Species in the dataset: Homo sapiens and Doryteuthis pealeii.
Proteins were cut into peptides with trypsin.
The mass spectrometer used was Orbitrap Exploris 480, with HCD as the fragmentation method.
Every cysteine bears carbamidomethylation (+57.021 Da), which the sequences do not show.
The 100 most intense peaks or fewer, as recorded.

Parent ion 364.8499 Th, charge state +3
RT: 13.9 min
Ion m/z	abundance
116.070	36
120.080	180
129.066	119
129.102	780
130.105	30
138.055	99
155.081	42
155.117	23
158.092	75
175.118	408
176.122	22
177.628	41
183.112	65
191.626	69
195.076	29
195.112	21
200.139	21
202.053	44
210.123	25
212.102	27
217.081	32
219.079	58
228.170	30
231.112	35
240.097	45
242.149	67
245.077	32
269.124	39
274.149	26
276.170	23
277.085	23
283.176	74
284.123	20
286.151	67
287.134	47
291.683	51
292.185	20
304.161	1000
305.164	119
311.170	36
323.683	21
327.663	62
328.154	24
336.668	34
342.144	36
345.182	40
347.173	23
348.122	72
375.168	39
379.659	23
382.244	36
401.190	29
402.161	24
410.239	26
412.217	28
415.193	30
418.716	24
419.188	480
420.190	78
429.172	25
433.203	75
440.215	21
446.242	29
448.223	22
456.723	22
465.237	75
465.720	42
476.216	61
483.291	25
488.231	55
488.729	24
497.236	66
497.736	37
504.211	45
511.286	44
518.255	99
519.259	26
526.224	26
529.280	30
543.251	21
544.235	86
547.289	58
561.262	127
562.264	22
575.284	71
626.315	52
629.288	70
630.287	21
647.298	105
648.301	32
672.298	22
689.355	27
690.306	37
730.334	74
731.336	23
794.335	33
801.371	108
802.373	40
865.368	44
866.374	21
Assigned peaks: 304.161 y_2, 419.188 y_3, 175.118 y_1, 305.164 y_2 M+1, 801.371 y_7-CH4SO, 647.298 y_5, 518.255 y_4, 420.190 y_3 M+1, 158.092 y_1-NH3, 465.237 y_8-CH4SO(2+), 730.334 y_6-CH4SO, 348.122 int. AM[+15.9949]E, 575.284 b_5, 629.288 y_5-H2O, 286.151 y_2-H2O, 497.236 y_8(2+), 476.216 int. KAM[+15.9949]E, 547.289 a_5, 488.231 y_8-H2O(2+), 287.134 y_2-NH3, 511.286 b_5-CH4SO, 865.368 y_7, 802.373 y_7-CH4SO M+1, 497.736 y_8(2+) M+1, 382.244 b_4-CH4SO, 794.335 y_6, 648.301 y_5 M+1, 228.170 b_2, 446.242 b_4, 519.259 y_4 M+1, 402.161 y_3-NH3, 488.729 y_8-H2O(2+) M+1, 347.173 int. KAM[+15.9949], 731.336 y_6-CH4SO M+1, 176.122 y_1 M+1, 866.374 y_7 M+1, 630.287 y_5-H2O M+1
Interpretation: VKAM[+15.9949]EVDER - 0.99
PTMs: oxidation on M4 | Mass error: -0.2 ppm | Cleavages seen: 8 of 8 | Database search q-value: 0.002 | Neutral mass: 1091.528 Da